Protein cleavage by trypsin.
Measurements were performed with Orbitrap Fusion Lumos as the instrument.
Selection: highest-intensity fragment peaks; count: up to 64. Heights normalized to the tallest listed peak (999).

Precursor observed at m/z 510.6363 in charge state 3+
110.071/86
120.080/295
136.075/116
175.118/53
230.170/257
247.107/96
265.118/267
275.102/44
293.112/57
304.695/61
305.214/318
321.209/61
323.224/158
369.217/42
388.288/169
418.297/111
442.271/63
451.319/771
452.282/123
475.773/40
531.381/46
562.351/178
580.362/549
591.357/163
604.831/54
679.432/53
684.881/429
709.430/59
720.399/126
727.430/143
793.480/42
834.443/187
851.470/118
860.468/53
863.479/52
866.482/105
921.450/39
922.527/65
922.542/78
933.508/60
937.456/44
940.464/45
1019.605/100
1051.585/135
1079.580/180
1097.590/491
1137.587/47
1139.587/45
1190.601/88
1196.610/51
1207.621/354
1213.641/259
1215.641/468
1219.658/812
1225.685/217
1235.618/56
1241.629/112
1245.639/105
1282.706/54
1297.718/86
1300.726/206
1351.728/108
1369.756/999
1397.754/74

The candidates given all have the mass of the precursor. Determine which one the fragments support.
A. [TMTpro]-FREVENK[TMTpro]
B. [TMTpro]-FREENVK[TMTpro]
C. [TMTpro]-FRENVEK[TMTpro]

C
Count of matched b and y ions: 7 for A, 8 for B and 11 for C.

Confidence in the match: 99%
Fragment annotation:
y_1: 451.319
y_2: 580.362
y_3: 679.432
y_4: 793.480
y_5: 922.527
b_1: 452.282
b_2(2+): 304.695
b_3(2+): 369.217
b_4: 851.470
b_5(2+): 475.773
b_6: 1079.580
y_2-H2O: 562.351
b_2-NH3: 591.357
b_3-NH3: 720.399
b_4-NH3: 834.443
b_5-NH3: 933.508
a_3: 709.430
a_6: 1051.585
imm F: 120.080
cleaved tag: 305.214